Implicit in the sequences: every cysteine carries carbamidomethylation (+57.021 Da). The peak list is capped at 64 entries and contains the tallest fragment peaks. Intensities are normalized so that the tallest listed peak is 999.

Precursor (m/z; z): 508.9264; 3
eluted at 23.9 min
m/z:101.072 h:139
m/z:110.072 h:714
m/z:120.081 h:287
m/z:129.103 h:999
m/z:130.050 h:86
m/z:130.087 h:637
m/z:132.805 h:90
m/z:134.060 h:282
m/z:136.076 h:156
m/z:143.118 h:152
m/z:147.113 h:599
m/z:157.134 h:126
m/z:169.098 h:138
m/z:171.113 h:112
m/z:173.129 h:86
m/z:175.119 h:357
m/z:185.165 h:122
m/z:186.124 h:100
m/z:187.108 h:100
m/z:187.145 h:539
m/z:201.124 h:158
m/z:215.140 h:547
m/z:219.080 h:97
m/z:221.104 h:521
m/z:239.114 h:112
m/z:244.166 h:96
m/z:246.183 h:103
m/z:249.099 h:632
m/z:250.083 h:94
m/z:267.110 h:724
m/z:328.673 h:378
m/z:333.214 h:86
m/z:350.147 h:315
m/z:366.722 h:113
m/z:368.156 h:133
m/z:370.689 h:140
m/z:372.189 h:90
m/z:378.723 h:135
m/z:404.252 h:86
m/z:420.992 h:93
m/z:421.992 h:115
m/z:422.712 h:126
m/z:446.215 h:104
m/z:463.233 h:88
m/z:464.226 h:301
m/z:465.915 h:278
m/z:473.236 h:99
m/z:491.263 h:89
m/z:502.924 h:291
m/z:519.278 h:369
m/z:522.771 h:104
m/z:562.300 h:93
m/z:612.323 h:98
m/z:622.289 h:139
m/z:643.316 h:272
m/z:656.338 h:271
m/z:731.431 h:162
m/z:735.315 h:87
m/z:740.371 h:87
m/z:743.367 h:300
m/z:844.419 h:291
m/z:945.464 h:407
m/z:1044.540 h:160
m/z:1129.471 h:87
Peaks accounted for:
| m/z | ion |
|---|---|
| 110.072 | immonium H |
| 129.103 | y1-H2O |
| 130.087 | y1-NH3 |
| 134.060 | b2 2+ |
| 147.113 | y1 |
| 169.098 | int SV-H2O |
| 173.129 | int VT-CO |
| 187.108 | int SV |
| 187.145 | int TL-CO |
| 201.124 | int VT |
| 215.140 | int TL |
| 239.114 | a2 |
| 246.183 | y2 |
| 249.099 | b2-H2O |
| 267.110 | b2 |
| 328.673 | y6 2+ |
| 333.214 | y3 |
| 350.147 | b3-H2O |
| 368.156 | b3 |
| 372.189 | y7 2+ |
| 404.252 | y4 |
| 422.712 | y8 2+ |
| 463.233 | b4-H2O |
| 464.226 | y9-H2O 2+ |
| 465.915 | y13 3+ |
| 473.236 | y9 2+ |
| 502.924 | precursor-H2O 3+ |
| 519.278 | y5 |
| 522.771 | y10 2+ |
| 562.300 | b5-H2O |
| 656.338 | y6 |
| 743.367 | y7 |
| 844.419 | y8 |
| 945.464 | y9 |
| 1044.540 | y10 |
Call: EHTLVTTSHDASVK
Match confidence: very strong, 99%
PTMs: none
Monoisotopic mass: 1523.7580 Da
Precursor error: -0.4 ppm
Bonds covered: 13 of 13
Protein: WD repeat-containing protein 1 (WDR1, O75083)
Position in protein: 587-600
Protein's organism: Homo sapiens

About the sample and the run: The specimen is from Homo sapiens. Sample conditions: material: bladder tissue; method: LC-MS/MS, Q Exactive HF. Fragmentation used: HCD.